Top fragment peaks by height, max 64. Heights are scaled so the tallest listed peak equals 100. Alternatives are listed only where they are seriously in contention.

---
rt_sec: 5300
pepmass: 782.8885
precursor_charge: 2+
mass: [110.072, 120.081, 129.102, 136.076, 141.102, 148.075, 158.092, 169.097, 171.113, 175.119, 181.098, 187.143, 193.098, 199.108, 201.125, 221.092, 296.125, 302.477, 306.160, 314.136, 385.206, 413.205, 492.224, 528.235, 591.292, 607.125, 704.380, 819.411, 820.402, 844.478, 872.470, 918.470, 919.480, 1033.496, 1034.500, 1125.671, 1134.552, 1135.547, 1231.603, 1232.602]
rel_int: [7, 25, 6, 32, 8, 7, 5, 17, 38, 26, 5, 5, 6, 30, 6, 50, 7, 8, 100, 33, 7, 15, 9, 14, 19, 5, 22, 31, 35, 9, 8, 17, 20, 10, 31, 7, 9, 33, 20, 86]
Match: YGLPTDVDIVADMR
Estimated confidence: 0.85
Other contenders: YGLPTDVDLVADMR - 0.10
Molecular formula: C68H109N17O23S
Theoretical neutral mass: 1563.7603 Da
Matched intensity: 58%
Protein: RNase adapter RapZ (rapZ, A0ACD4BA81)
Location: 178-191
Measured neutral mass: 1563.762 Da
Peak assignments, assuming the first: y2 at 306.160; b2 at 221.092; int GL at 171.113; int PTD at 314.136; imm(Y) at 136.076; y7 at 819.411; int PT at 199.108; y1 at 175.119; y6 at 704.380; y11 at 1231.603; y5 at 591.292; y8 at 918.470; int PTDV at 413.205; y9 at 1033.496; y4 at 492.224; y10 at 1134.552; int PTD-H2O at 296.125; a2 at 193.098; int PT-H2O at 181.098; y1-NH3 at 158.092

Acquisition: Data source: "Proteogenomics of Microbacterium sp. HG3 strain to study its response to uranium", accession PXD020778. Sample: Microbacterium sp. Sample details: strain: HG3. Proteins were subjected to digestion with trypsin. The instrument in this experiment was Q Exactive HF.